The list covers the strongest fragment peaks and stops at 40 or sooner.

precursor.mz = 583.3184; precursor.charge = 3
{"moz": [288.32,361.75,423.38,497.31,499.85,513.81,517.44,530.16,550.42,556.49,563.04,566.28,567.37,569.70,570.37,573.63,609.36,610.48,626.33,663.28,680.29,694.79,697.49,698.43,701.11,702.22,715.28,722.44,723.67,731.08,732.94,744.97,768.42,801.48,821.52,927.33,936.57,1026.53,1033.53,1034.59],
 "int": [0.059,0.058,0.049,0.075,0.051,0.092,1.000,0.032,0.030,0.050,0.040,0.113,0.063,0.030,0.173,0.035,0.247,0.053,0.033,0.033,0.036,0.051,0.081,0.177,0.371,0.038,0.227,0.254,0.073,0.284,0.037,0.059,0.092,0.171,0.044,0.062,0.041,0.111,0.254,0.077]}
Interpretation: VLANVSMPDVLWYLK
Match confidence: almost certain, 99%
Competing matches: none in contention
Modified residues: none
Monoisotopic mass: 1746.9379 Da
Mass error: -2.6 ppm
Share of listed intensity explained: 69%
Backbone bonds with an ion: 11 of 14
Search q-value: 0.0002
Order taken from the database: V1-L2, N4-V5, S6-M7
Annotation: y5^2 = 361.75, y3 = 423.38, b5 = 497.31, b10^2 = 513.81, y8^2 = 517.44, b6-H2O = 566.28, b11^2 = 570.37, y4 = 609.36, y4 M+1 = 610.48, y10^2 = 626.33, b12^2 = 663.28, b7 = 715.28, y5 = 722.44, y12^2 = 732.94, b13^2 = 744.97, y13^2 = 768.42, b14^2 = 801.48, y6 = 821.52, b9 = 927.33, y7 = 936.57, b10 = 1026.53, y8 = 1033.53, y8 M+1 = 1034.59

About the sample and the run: Organisms in this study: Bathymodiolus thermophilus and Bathymodiolus azoricus. Experimental condition: material: gill tissue. Digestion was done with trypsin. The fragment scans are low resolution (about ±0.5 m/z).